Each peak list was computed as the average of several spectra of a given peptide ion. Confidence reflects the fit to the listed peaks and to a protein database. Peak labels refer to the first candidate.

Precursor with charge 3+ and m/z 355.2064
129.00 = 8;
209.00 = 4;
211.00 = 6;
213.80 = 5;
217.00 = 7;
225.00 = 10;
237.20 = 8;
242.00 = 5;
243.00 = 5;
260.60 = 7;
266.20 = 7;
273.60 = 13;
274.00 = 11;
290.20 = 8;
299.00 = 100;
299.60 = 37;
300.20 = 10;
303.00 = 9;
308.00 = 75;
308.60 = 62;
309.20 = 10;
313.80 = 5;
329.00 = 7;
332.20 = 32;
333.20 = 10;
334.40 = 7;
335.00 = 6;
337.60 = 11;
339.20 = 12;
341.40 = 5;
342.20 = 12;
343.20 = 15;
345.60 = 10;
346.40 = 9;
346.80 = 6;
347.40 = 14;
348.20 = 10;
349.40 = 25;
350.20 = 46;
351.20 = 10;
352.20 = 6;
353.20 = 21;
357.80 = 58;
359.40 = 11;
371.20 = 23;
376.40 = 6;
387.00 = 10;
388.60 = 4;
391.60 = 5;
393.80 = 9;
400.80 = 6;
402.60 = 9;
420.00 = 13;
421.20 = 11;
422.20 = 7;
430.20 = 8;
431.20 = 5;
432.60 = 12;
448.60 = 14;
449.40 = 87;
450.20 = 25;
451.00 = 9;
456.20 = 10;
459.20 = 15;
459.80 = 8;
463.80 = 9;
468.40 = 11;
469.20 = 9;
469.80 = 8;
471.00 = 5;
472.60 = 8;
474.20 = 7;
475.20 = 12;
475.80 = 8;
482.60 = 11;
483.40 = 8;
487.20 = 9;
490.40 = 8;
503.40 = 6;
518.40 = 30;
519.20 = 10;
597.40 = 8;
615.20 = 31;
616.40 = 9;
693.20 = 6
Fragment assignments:
- y(3)+, 371.20
- y(4)+, 518.40
- y(5)+, 615.20
- y(5)++, 308.00
- y(6)++, 357.80
- y(8)++, 463.80
- b(2)+, 237.20
- b(3)+, 350.20
- b(4)+, 449.40
- b(5)++, 273.60
- b(6)++, 347.40
- b(8)++, 459.20
- y(2)-H2O+, 266.20
- y(3)-H2O+, 353.20
- b(3)-H2O+, 332.20
- b(3)+ iso1, 351.20
- b(4)+ iso1, 450.20
Ranking:
1. HVLVPFSHK [almost certain]
Mods: none
Formula: C51H78N14O11
Bond coverage: 7 of 8
Stretches of unproven order: S7-H8

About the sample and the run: Sample organism: Danio rerio. The spectra were recorded with CID fragmentation. Fragment masses are of low resolution, good to about 0.5 m/z.